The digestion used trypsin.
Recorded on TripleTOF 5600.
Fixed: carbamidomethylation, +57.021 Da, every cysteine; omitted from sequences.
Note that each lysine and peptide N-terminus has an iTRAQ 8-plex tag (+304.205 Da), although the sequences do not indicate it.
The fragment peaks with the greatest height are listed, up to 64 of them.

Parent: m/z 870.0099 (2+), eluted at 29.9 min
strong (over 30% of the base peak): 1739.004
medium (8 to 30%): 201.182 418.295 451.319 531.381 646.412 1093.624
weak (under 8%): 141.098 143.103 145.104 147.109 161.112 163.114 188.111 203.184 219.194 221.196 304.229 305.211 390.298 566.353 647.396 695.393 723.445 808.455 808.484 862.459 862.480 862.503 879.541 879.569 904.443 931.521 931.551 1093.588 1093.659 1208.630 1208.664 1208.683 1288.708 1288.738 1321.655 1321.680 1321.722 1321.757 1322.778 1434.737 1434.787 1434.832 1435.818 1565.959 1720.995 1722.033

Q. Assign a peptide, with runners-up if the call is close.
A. IIN[Deamidated]GLDLEDK
Assignment confidence: 99%
Next best: n/a

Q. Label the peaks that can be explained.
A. 418.30 [b1], 646.41 [b3], 451.32 [y1], 531.38 [b2], 1208.63 [y8], 1093.59 [y7], 1321.72 [y9], 808.48 [y4], 390.30 [a1], 931.55 [b6], 1288.71 [b9], 695.39 [y3], 566.35 [y2]

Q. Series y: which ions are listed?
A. y1, y2, y3, y4, y7, y8 and y9.

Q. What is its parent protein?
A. Chlorophyll a-b binding protein, chloroplastic (Ahy_B05g074170, A0A444YY35), residues 231 to 240 (not unique: other genes encoding it, 1).